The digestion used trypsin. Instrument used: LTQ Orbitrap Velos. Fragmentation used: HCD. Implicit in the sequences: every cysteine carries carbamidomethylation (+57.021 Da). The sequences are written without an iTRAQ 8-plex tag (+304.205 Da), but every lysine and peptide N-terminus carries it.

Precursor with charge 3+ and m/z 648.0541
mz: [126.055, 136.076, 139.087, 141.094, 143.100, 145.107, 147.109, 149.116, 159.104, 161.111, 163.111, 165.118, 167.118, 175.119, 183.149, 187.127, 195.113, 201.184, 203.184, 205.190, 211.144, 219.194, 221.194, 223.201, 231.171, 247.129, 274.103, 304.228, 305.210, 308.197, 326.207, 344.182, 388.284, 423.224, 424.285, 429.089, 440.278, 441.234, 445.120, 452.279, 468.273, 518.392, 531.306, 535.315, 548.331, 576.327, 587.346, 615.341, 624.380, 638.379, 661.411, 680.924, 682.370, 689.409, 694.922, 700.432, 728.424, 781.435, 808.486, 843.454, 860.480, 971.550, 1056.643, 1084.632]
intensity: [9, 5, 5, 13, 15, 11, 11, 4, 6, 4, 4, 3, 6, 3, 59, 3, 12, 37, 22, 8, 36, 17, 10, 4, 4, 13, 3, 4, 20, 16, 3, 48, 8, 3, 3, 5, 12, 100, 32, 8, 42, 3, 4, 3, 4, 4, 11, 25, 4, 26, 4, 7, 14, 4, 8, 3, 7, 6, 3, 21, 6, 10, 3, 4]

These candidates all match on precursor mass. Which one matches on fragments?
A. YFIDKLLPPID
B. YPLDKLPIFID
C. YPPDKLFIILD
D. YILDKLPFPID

Answer: A, YFIDKLLPPID. Matched b and y fragment ions: 9 for A, 3 for B, 3 for C and 3 for D.

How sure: 0.99
What each peak is:
Imm-Y: 136.076
y2: 247.129
whole tag: 305.210
int(LPP): 308.197
y3: 344.182
y4-H2O: 423.224
a1: 440.278
y4: 441.234
b1: 468.273
a2: 587.346
b2: 615.341
b5++: 638.379
int(IDK): 661.411
b6++: 694.922
a3: 700.432
b3: 728.424
int(FIDK): 808.486
b4: 843.454